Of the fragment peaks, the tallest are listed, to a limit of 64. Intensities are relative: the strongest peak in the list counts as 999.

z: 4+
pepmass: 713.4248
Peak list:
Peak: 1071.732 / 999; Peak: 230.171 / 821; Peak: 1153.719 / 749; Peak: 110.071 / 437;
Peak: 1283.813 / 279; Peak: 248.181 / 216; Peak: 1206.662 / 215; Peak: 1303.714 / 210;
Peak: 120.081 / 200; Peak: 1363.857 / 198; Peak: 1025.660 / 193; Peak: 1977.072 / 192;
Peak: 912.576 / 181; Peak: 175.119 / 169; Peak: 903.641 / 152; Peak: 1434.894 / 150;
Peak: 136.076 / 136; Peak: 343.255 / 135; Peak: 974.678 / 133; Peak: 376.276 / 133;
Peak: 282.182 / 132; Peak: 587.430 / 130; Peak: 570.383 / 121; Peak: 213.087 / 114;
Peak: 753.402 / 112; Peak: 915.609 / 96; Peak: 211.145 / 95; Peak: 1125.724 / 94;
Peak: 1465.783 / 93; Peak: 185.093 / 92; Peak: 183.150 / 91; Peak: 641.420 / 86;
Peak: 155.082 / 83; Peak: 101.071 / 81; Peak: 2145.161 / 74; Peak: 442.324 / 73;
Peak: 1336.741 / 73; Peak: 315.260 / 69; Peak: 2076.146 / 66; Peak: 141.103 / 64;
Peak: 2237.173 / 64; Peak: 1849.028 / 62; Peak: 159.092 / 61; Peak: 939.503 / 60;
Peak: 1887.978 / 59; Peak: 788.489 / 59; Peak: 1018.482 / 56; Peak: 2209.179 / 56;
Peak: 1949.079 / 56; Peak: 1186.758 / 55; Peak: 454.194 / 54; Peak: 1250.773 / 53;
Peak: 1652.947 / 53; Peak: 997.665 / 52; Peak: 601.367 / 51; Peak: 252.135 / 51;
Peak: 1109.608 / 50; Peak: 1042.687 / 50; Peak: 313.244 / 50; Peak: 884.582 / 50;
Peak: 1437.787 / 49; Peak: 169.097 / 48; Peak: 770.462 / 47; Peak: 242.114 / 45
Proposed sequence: [TMT6plex]-K[TMT6plex]PPMLQPLALPPGLSVHQALER
Estimated confidence: 99%
Molecular formula: C125[13C]8H222N32[15N]2O32S; Monoisotopic mass: 2849.6719 Da; Bond coverage: 13 of 21; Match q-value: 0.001; From protein: Phosphoribosylformylglycinamidine synthase (PFAS, O15067); Precursor neutral mass: 2849.670 Da
Matched peaks: 101.071 Q immonium; 110.071 H immonium; 175.119 y1+; 230.171 cleaved tag; 252.135 PPG internal; 282.182 PLA internal; 587.430 b1+; 753.402 y6+; 884.582 a4+; 912.576 b4+; 939.503 y8+; 997.665 a5+; 1025.660 b5+; 1109.608 y10+; 1125.724 a6+; 1153.719 b6+; 1206.662 y11+; 1250.773 b7+; 1303.714 y12+; 1363.857 b8+; 1434.894 b9+

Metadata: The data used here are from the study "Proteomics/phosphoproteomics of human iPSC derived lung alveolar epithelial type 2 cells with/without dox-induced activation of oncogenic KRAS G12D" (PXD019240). Taxon: Homo sapiens. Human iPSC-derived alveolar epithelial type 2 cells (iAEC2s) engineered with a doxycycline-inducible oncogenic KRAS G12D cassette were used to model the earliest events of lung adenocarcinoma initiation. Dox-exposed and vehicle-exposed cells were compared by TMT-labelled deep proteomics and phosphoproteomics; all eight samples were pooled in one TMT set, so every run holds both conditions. Sample conditions: strain: iPSC line with NKX2-1 GFP and SFTPC tdTomato reporters; material: iPSC-derived alveolar epithelial type 2 cells; genotype: doxycycline-inducible KRAS G12D in AAVS1; extract: whole proteome; tmt mix: doxycycline vs vehicle. Proteolysis was carried out with trypsin. The instrument was Q Exactive HF-X. Multiply charged fragments may be listed at their singly charged m/z, since the data were charge-deconvoluted.